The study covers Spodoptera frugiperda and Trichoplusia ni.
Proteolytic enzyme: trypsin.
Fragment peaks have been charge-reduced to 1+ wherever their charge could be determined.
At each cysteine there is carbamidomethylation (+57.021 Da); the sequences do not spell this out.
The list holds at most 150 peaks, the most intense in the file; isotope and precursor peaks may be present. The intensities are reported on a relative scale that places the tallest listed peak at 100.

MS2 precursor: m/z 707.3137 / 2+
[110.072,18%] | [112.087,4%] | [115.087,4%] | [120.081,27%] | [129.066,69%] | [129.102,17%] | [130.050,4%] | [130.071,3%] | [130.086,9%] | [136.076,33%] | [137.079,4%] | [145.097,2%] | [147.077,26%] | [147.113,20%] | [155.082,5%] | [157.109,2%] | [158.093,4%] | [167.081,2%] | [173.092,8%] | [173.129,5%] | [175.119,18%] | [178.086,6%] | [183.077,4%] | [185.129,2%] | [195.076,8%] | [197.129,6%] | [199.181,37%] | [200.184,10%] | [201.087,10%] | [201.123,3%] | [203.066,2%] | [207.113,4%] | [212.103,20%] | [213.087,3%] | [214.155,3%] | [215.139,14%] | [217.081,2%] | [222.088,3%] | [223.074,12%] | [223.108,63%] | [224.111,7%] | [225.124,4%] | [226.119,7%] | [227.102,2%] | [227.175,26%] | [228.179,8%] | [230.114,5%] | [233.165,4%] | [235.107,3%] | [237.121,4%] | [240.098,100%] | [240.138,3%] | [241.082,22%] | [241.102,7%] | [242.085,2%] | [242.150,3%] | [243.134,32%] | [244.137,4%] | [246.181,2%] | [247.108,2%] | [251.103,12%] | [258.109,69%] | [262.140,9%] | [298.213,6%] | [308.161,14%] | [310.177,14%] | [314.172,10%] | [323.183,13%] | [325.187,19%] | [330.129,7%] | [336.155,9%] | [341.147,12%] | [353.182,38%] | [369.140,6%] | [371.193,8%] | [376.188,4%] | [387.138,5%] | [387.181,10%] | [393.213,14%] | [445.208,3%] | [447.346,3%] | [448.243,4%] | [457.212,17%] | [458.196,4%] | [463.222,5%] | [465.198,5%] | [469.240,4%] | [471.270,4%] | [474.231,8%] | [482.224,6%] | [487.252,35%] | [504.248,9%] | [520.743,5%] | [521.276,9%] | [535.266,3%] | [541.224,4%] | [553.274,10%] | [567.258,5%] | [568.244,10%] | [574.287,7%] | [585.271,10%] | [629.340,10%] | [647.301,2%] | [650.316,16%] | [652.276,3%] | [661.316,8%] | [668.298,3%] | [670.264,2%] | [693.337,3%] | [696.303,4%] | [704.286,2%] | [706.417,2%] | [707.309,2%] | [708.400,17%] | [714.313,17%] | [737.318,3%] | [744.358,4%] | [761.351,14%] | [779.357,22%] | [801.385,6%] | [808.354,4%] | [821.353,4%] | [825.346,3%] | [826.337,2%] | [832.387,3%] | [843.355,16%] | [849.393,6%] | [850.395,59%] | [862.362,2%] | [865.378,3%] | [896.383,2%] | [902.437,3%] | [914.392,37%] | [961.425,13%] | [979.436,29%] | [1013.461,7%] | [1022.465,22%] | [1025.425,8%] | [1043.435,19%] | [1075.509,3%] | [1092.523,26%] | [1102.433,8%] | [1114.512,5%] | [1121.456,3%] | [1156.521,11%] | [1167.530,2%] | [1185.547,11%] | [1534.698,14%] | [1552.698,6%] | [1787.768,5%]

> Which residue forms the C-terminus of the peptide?
K (lysine).

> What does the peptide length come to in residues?
11 residues.

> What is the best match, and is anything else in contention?
EQLEAEEQM[Oxidation]YK
Estimated confidence: very strong
Lower-ranked matches: none in contention

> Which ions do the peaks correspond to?
129.102: y(1)-H2O
130.086: y(1)-NH3
136.076: immonium Y
137.079: immonium Y M+1
147.113: y(1)
230.114: a(2)
240.098: b(2)-H2O
241.082: b(2)-NH3
241.102: b(2)-H2O M+1
242.085: b(2)-NH3 M+1
258.109: b(2)
310.177: y(2)
314.172: internal-LEA
330.129: internal-EAE
353.182: b(3)-H2O
371.193: b(3)
393.213: y(3)-CH4SO
457.212: y(3)
482.224: b(4)-H2O
521.276: y(4)-CH4SO
567.258: y(4)-H2O
568.244: y(4)-NH3
585.271: y(4)
650.316: y(5)-CH4SO
696.303: y(5)-H2O
714.313: y(5)
779.357: y(6)-CH4SO
825.346: y(6)-H2O
826.337: y(6)-NH3
843.355: y(6)
850.395: y(7)-CH4SO
896.383: y(7)-H2O
914.392: y(7)
979.436: y(8)-CH4SO
1025.425: y(8)-H2O
1043.435: y(8)
1092.523: y(9)-CH4SO
1156.521: y(9)

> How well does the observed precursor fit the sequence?
The theoretical value, m/z 707.3138, yields a relative error of -0.1 ppm.